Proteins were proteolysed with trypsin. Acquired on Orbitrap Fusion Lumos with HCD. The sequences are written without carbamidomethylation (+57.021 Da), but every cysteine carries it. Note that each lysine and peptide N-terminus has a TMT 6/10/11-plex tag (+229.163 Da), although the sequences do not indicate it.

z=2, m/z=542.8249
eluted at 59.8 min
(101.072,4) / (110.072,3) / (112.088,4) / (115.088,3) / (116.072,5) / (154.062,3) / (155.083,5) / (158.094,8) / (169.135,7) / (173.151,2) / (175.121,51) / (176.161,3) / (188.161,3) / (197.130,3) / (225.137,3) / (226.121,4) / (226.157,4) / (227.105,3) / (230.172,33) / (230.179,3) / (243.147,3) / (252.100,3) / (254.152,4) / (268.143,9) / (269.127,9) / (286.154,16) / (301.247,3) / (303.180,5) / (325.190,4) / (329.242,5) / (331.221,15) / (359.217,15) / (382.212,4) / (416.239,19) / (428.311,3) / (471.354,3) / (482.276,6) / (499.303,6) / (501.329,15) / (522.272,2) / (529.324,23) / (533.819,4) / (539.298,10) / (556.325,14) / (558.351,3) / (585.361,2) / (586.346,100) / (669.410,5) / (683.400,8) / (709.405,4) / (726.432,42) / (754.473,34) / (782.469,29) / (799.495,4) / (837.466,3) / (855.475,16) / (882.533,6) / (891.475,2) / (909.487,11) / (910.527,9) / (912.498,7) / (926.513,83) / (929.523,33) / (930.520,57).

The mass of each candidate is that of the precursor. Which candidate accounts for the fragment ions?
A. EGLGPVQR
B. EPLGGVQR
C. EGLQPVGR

Answer: A

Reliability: confident
Explained peaks:
y1	175.121
y2	303.180
y4	499.303
y5	556.325
y6	669.410
y7	726.432
b1	359.217
b2	416.239
b3	529.324
b4	586.346
b5	683.400
b6	782.469
b7	910.527
y1-NH3	158.094
y2-NH3	286.154
y4-NH3	482.276
y5-NH3	539.298
y7-NH3	709.405
a1	331.221
a3	501.329
a4	558.351
a6	754.473
a7	882.533
precursor-H2O++	533.819
internal GP	155.083
internal PV-CO	169.135
internal PV	197.130
internal GPV	254.152
internal PVQ	325.190
internal GPVQ	382.212
Imm-Q	101.072
Imm-R-NH3	112.088
whole tag	230.172